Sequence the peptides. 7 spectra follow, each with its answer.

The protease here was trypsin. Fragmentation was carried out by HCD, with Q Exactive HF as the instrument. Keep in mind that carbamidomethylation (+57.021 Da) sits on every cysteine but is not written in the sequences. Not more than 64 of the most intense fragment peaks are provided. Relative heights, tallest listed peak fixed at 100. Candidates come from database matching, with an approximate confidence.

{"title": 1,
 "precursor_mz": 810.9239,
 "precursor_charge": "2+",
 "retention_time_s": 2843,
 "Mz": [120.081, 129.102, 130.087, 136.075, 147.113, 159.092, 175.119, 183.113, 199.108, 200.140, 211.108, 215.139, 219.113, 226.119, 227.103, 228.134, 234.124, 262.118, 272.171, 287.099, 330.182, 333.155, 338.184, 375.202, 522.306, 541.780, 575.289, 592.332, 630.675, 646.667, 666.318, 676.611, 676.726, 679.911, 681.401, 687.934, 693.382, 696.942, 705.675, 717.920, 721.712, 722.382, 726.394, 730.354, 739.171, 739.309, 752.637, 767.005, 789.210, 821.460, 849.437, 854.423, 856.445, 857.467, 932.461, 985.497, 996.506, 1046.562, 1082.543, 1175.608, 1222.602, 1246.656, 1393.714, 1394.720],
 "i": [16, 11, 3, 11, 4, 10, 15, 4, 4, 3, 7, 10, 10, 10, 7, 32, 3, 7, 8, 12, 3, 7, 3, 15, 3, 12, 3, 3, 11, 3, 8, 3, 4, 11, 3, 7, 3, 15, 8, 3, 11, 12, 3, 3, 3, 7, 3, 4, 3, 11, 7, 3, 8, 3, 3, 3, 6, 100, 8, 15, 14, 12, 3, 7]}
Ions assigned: immonium F (120.081) | immonium Y (136.075) | y1 (175.119) | EP-28 internal (199.108) | a2 (200.140) | b2-17 (211.108) | FA internal (219.113) | PQ internal (226.119) | EP internal (227.103) | b2 (228.134) | NF-28 internal (234.124) | NF internal (262.118) | NFA internal (333.155) | y2 (338.184) | b3 (375.202) | y4 (522.306) | b5 (575.289) | y6 (722.382) | y7 (821.460) | y9 (1046.562) | y10 (1175.608) | y11 (1246.656) | y12 (1393.714)
Putative peptide: LNFAEPQVAEAIYR (prob. 99%)
Chemical formula: C74H113N19O22 | Explained intensity: 55% | Cleavages seen: 9 of 13 | Order not fixed by the main ion series: L1-N2, P6-Q7, A9-E10, A11-I12

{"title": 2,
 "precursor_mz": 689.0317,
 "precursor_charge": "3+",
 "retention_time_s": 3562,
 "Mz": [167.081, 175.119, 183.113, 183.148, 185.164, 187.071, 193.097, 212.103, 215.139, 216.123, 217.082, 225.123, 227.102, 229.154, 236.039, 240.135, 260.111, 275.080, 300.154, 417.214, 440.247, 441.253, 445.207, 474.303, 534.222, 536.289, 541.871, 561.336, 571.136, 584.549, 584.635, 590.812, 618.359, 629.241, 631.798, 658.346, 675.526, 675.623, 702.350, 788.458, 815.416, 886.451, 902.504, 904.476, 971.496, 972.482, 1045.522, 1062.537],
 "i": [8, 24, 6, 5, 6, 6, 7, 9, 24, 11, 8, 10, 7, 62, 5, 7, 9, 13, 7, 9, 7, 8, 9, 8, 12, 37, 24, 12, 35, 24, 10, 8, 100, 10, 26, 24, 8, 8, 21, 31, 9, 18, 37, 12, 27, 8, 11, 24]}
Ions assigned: y1 (175.119) | a2 (215.139) | b2-18 (225.123) | CN internal (275.080) | b3 (300.154) | b4-18 (445.207) | y4 (474.303) | y5 (561.336) | y6 (618.359) | b7-18 (702.350) | y8 (788.458) | y9 (902.504) | b9 (904.476) | y10-17 (1045.522) | y10 (1062.537)
Putative peptide: ELGYLGSLAVCNVAGSSLVR (prob. 90%)
Chemical formula: C89H149N25O29S | Explained intensity: 42% | Cleavages seen: 9 of 19 | Order not fixed by the main ion series: E1-G3, Y4-A9, V13-A14, S17-V19

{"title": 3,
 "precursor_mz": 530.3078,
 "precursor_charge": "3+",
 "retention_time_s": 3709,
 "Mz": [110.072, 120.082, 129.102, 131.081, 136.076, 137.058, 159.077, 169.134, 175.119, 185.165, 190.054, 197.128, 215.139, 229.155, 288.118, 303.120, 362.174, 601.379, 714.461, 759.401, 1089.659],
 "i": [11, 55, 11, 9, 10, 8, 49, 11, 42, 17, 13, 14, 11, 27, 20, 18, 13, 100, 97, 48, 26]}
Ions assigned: immonium F (120.082) | a2 (131.081) | b2 (159.077) | y1 (175.119) | b3 (288.118) | y5 (601.379) | y6 (714.461) | y9 (1089.659)
Putative peptide: TGEVIDFLLGQIKR (prob. 90%)
Chemical formula: C72H121N19O21 | Explained intensity: 65% | Cleavages seen: 6 of 13 | Order not fixed by the main ion series: T1-G2, V4-I5, D6-L8, G10-K13

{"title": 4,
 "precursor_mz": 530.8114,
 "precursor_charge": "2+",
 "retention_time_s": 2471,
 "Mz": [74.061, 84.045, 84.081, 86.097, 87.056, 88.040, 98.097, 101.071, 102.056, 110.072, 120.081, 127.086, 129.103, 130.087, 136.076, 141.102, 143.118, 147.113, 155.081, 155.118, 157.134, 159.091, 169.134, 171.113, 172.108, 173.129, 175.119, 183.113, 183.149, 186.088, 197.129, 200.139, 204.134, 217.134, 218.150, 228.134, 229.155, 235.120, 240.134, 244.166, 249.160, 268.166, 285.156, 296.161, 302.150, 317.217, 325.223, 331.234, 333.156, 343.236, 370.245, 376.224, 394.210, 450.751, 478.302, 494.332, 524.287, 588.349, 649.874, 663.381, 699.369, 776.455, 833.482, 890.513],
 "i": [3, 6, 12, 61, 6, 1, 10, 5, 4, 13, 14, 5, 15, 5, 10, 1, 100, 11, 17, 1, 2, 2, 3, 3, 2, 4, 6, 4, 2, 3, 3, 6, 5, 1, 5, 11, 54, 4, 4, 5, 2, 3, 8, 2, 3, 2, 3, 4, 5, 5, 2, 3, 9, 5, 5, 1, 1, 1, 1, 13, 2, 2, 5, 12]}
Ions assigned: immonium T (74.061) | immonium Q-17 (84.045) | immonium K-17 (84.081) | immonium L/I (86.097) | a1 (101.071) | y1 (175.119) | a2 (200.139) | b2 (228.134) | b3 (285.156) | y6 (663.381) | y7 (776.455) | y8 (833.482)
Putative peptide: QVGISKTTAR (prob. 90%)
Chemical formula: C44H81N15O15 | Explained intensity: 26% | Cleavages seen: 4 of 9 | Order not fixed by the main ion series: Q1-V2, S5-A9

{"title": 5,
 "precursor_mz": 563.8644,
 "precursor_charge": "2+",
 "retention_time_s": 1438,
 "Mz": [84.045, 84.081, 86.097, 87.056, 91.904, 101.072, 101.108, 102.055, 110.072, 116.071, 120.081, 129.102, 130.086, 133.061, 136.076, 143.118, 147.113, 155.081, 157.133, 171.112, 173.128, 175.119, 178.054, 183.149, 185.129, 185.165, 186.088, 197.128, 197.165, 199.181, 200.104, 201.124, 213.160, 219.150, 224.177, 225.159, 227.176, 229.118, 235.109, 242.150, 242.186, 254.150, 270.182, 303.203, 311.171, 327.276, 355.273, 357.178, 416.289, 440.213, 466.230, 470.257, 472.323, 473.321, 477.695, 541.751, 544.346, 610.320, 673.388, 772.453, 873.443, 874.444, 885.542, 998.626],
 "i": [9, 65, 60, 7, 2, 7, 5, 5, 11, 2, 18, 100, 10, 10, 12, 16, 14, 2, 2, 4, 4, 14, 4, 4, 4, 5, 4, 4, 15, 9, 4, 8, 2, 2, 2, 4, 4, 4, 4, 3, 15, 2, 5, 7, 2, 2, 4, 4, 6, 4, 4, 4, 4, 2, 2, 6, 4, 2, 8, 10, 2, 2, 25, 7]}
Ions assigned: immonium E-18 (84.045) | immonium K-17 (84.081) | immonium L/I (86.097) | immonium Q (101.072) | a1 (101.108) | immonium E (102.055) | y1-18 (129.102) | y1-17 (130.086) | y1 (147.113) | b2-18 (224.177) | b2-17 (225.159) | b2 (242.186) | LGV internal (270.182) | y3 (303.203) | a3 (327.276) | b3 (355.273) | VEQ internal (357.178) | y4 (416.289) | y5 (544.346) | y6 (673.388) | y7 (772.453) | y8 (885.542) | y9 (998.626)
Putative peptide: KIIVEQLGVK (prob. 99%)
Chemical formula: C52H95N13O14 | Explained intensity: 63% | Cleavages seen: 8 of 9 | Order not fixed by the main ion series: G8-V9

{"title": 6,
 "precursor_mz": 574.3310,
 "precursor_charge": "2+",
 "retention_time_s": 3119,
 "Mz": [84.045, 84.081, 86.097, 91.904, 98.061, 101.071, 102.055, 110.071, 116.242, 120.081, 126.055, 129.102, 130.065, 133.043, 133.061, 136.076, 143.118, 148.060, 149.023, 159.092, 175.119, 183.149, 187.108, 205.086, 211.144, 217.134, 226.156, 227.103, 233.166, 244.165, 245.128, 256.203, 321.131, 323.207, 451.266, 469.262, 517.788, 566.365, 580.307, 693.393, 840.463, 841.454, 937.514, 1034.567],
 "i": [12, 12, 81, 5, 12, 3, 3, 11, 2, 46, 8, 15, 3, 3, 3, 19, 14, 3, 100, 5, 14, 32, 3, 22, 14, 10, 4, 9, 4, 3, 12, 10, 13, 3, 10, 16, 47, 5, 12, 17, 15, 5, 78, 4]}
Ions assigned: immonium E-18 (84.045) | immonium L/I (86.097) | immonium E (102.055) | immonium F (120.081) | immonium Y (136.076) | y1 (175.119) | a2 (183.149) | b2 (211.144) | PF-28 internal (217.134) | PF internal (245.128) | y3 (451.266) | y7^2+ (469.262) | y8^2+ (517.788) | y4 (580.307) | y5 (693.393) | y6 (840.463) | y7 (937.514) | y8 (1034.567)
Putative peptide: LPPFIELYR (prob. 99%)
Chemical formula: C57H86N12O13 | Explained intensity: 61% | Cleavages seen: 7 of 8 | Order not fixed by the main ion series: L7-Y8

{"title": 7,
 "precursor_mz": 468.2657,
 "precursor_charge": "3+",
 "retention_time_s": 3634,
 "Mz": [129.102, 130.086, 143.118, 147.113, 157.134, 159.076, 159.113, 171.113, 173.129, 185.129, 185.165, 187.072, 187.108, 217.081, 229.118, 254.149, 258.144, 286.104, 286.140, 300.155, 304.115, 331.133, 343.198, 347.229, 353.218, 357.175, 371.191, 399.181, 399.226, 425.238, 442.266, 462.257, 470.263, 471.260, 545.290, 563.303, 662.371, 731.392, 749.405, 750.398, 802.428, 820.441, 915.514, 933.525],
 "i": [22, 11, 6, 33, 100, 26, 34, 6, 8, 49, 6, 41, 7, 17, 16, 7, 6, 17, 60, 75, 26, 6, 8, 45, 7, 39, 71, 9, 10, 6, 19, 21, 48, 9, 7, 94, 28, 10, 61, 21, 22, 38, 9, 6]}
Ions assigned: y1-18 (129.102) | y1-17 (130.086) | AV-28 internal (143.118) | y1 (147.113) | a2 (157.134) | AS internal (159.076) | SV-28 internal (159.113) | AV internal (171.113) | b2 (185.129) | DA internal (187.072) | SV internal (187.108) | TD internal (217.081) | LD internal (229.118) | ASV internal (258.144) | TDS-18 internal (286.104) | DAV internal (286.140) | b3 (300.155) | TDS internal (304.115) | a4 (343.198) | y3 (347.229) | b4 (371.191) | LDAV internal (399.226) | a5 (442.266) | y4 (462.257) | b5 (470.263) | y5-18 (545.290) | y5 (563.303) | y6 (662.371) | y7-18 (731.392) | y7 (749.405) | y8-18 (802.428) | y8 (820.441) | y9-18 (915.514) | y9 (933.525)
Putative peptide: ALDAVIASVTDSLK (prob. 99%)
Chemical formula: C61H107N15O22 | Explained intensity: 90% | Cleavages seen: 11 of 13 | Order not fixed by the main ion series: A1-L2, S12-L13